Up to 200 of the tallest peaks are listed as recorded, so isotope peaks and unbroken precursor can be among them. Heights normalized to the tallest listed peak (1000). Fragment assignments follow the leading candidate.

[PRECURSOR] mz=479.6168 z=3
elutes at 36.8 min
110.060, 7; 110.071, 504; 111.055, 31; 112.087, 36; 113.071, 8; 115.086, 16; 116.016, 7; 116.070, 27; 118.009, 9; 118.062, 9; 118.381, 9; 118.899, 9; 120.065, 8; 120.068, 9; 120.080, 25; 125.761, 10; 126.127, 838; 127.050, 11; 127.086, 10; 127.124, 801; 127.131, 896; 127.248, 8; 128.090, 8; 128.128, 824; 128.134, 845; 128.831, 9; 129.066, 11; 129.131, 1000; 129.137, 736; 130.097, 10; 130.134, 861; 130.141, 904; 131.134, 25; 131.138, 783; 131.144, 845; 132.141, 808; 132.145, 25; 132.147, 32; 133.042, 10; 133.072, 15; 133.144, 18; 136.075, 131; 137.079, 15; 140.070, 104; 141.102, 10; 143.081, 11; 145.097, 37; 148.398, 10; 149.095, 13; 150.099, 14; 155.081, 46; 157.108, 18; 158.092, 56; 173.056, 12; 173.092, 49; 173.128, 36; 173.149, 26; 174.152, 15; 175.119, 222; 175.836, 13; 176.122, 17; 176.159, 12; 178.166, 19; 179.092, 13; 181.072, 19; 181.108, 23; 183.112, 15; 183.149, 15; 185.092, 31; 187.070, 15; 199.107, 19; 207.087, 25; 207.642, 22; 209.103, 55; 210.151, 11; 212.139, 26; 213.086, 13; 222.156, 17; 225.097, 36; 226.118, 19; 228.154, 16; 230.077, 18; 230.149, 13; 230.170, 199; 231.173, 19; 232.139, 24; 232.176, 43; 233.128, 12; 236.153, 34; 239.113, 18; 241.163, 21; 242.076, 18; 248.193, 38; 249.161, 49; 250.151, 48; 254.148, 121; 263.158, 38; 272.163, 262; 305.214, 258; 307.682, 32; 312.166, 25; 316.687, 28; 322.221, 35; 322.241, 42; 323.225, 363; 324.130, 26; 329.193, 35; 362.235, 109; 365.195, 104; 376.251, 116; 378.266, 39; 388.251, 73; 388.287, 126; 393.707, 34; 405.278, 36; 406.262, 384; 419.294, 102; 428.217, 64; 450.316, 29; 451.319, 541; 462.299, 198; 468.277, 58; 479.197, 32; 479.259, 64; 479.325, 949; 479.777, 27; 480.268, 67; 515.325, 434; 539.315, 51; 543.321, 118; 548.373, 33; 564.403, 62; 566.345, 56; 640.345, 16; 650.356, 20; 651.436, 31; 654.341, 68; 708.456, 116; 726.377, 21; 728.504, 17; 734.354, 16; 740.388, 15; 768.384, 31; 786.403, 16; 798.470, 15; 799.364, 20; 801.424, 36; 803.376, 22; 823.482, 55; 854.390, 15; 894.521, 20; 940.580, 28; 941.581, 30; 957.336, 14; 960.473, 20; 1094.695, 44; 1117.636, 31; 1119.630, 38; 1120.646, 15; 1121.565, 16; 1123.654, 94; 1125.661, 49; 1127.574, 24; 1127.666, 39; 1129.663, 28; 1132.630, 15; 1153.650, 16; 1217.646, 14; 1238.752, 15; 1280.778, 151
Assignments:
* 110.071 = imm. H
* 126.127 = tag reporter
* 127.124 = tag reporter
* 127.131 = tag reporter
* 128.128 = tag reporter
* 128.134 = tag reporter
* 129.131 = tag reporter
* 129.137 = tag reporter
* 130.134 = tag reporter
* 130.141 = tag reporter
* 131.134 = tag reporter
* 131.138 = tag reporter
* 131.144 = tag reporter
* 132.141 = tag reporter
* 132.145 = tag reporter
* 132.147 = tag reporter
* 133.144 = tag reporter
* 263.158 = b2-H2O²⁺
* 272.163 = b2²⁺
* 305.214 = cleaved tag
* 307.682 = b3²⁺
* 324.130 = int(HAN(+0.98))
* 365.195 = b4²⁺
* 378.266 = a1
* 393.707 = b5²⁺
* 406.262 = b1
* 428.217 = b6-H2O²⁺
* 451.319 = y1
* 515.325 = a2
* 543.321 = b2
* 564.403 = y2
* 651.436 = y3
* 708.456 = y4
* 786.403 = b5
* 823.482 = y5
* 894.521 = y6
Peptide call: (+304.21)-THAN(+0.98)GSIK(+304.21) - 99%
Molecular formula: C50[13C]14H107N13[15N]4O19
Calculated mass: 1435.8280 Da
Bond coverage: 7 of 7
Species: Mus musculus
Measured neutral mass: 1435.829 Da
Stretches of unproven order: none

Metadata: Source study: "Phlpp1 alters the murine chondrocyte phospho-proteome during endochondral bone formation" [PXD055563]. Taxonomy: Mus musculus. Proteolysis was carried out with trypsin. Instrument of acquisition: Orbitrap Fusion Lumos.